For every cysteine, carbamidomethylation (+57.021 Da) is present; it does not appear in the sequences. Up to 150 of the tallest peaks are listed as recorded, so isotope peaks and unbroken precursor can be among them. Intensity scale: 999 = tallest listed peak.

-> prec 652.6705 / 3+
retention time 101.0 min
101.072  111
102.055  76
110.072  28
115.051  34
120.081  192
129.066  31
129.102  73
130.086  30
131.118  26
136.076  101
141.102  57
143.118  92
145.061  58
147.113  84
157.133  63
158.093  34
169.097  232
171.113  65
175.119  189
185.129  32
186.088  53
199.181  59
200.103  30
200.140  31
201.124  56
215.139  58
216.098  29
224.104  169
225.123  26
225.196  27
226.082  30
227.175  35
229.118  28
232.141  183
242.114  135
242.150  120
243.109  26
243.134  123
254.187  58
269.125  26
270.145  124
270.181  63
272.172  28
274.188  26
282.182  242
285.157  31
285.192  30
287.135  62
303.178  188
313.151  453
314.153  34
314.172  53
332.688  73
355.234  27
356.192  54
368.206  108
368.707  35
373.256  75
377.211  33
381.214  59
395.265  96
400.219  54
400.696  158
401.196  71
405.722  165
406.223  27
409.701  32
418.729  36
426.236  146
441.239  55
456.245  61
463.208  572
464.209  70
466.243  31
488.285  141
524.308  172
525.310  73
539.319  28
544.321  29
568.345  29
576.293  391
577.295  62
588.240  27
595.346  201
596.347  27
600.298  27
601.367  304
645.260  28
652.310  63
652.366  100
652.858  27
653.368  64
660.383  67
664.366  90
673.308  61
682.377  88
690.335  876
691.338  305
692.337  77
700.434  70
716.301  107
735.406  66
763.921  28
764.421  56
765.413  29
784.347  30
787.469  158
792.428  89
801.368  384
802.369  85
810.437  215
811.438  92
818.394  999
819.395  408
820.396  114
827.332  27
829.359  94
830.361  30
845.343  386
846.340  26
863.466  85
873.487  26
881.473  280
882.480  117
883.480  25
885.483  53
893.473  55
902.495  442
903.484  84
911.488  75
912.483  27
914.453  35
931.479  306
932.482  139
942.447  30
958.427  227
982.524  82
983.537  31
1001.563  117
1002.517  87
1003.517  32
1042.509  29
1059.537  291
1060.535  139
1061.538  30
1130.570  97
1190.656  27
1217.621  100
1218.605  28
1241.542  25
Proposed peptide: [+43.0058]-TPAILEASAGAIQNLCAGR
Confidence in the match: 0.99
Lower-ranked matches: none close
PTMs: carbamylation on the N-terminus
Mass error: +0.1 ppm
Explained intensity: 58%
Bonds covered: 16 of 18
Order not fixed by the main ion series: E6-S8
Peak assignments:
ion	m/z
imm(Q)	101.07
imm(E)	102.06
internal-AG	129.07
internal-PA-CO	141.10
b1+	145.06
internal-AI-CO	157.13
y1-NH3+	158.09
internal-PA	169.10
y1+	175.12
internal-AI	185.13
internal-IL-CO	199.18
internal-AGA	200.10
internal-LE-CO	215.14
internal-SAG	216.10
b2-H2O+	224.10
internal-LE-H2O	225.12
internal-IL	227.18
y2+	232.14
b2+	242.11
internal-IQ	242.15
internal-QN	243.11
internal-LE	243.13
internal-PAI	282.18
a3+	285.16
internal-ASAG	287.14
y3+	303.18
b3+	313.15
b3+ isotope	314.15
internal-LEA	314.17
internal-IQN	356.19
internal-PAIL	395.27
y7++	409.70
b4+	426.24
y4+	463.21
y4+ isotope	464.21
y8++	466.24
internal-PAILE	524.31
internal-PAILE isotope	525.31
b5+	539.32
y5+	576.29
y5+ isotope	577.30
internal-PAILEA	595.35
internal-PAILEA isotope	596.35
y12-H2O++	600.30
y6-NH3+	673.31
y6+	690.34
y6+ isotope	691.34
y6+ 2nd isotope	692.34
y7-NH3+	801.37
y7-NH3+ isotope	802.37
y7+	818.39
y7+ isotope	819.40
y7+ 2nd isotope	820.40
y8-NH3+	914.45
y8+	931.48
y8+ isotope	932.48
y9+	1002.52
y9+ isotope	1003.52
y10-NH3+	1042.51
y10+	1059.54
y10+ isotope	1060.54
y10+ 2nd isotope	1061.54
y11+	1130.57

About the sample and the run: The biological source of the sample is Homo sapiens. Sample conditions: material: bladder tissue; method: LC-MS/MS, Q Exactive HF. Proteins were subjected to digestion with trypsin. Fragmentation was done with HCD.